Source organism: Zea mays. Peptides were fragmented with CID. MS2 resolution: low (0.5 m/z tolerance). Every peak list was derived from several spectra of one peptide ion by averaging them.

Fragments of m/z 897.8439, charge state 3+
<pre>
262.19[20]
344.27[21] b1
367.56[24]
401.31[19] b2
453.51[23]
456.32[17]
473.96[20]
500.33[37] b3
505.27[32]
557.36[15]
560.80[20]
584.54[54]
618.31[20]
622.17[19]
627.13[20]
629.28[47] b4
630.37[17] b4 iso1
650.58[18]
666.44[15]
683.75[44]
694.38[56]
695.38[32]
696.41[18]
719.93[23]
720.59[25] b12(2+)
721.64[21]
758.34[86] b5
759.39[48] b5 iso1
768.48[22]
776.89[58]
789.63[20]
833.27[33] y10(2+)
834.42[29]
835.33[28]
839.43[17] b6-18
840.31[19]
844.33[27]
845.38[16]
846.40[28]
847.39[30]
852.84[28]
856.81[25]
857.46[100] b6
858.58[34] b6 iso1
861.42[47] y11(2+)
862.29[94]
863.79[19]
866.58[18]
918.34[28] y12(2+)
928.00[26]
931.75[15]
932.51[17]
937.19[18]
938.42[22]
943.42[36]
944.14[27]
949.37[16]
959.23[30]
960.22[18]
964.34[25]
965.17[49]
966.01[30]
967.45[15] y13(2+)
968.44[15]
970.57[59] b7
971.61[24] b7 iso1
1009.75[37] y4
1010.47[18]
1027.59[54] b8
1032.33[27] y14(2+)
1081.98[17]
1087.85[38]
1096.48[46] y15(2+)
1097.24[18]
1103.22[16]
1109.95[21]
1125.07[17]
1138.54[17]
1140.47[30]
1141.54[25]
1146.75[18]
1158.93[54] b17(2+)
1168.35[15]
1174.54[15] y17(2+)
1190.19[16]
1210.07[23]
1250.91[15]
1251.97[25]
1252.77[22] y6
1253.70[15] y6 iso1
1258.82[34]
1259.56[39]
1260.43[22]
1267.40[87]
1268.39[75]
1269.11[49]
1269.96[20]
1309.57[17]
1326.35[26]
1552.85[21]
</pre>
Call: (tmt)-NGVEEVLGLGELNEFEK(tmt)K(tmt) [near certain, 99%]
Theoretical neutral mass: 2690.5099 Da
Residues the ladder does not order: L9-L12, N13-E14, F15-K17